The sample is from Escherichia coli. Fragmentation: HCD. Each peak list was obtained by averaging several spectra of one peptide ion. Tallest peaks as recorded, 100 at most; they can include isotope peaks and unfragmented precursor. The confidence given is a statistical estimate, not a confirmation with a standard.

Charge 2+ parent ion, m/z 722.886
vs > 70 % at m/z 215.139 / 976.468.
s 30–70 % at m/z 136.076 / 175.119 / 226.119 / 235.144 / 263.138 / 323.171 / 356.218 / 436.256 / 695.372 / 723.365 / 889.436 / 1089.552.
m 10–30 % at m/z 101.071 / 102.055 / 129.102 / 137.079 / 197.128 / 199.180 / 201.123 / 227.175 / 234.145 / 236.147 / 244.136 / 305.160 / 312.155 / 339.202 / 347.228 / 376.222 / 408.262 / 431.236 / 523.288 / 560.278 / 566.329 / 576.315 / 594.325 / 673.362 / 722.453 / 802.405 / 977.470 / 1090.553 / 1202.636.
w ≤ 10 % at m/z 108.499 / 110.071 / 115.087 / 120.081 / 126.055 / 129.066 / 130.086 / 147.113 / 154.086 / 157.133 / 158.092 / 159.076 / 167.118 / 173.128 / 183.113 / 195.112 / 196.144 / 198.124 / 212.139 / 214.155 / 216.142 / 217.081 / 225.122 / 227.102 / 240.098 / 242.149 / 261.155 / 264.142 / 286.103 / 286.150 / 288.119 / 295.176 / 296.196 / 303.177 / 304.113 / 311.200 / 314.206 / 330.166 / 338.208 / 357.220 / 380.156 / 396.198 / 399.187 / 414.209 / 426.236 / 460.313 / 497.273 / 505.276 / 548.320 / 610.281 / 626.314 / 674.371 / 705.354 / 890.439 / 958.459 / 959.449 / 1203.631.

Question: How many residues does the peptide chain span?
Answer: It contains 12 residues.

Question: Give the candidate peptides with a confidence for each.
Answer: LELLSSEIEQQR - 0.99

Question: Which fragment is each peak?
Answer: Q immonium at 101.07, E immonium at 102.06, y1-NH3 at 158.09, y1 at 175.12, a2 at 215.14, a2 isotope at 216.14, b2-H2O at 225.12, int(SSE-H2O) at 286.10, y2-NH3 at 286.15, int(LLS-H2O) at 296.20, y2 at 303.18, int(SSE) at 304.11, int(SEI-H2O) at 312.16, int(LLS) at 314.21, int(SEI) at 330.17, b3-H2O at 338.21, b3 at 356.22, b3 isotope at 357.22, y3-NH3 at 414.21, y3 at 431.24, y4 at 560.28, y5 at 673.36, y5 isotope at 674.37, y6 at 802.41, y7 at 889.44, y7 isotope at 890.44, y8-H2O at 958.46, y8-NH3 at 959.45, y8 at 976.47, y8 isotope at 977.47, y9 at 1089.55, y9 isotope at 1090.55, y10 at 1202.64, y10 isotope at 1203.63

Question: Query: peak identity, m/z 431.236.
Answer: m/z 431.236 corresponds to y3, i.e. the last 3 residues (QQR), charge 1+.

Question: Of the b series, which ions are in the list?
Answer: b3.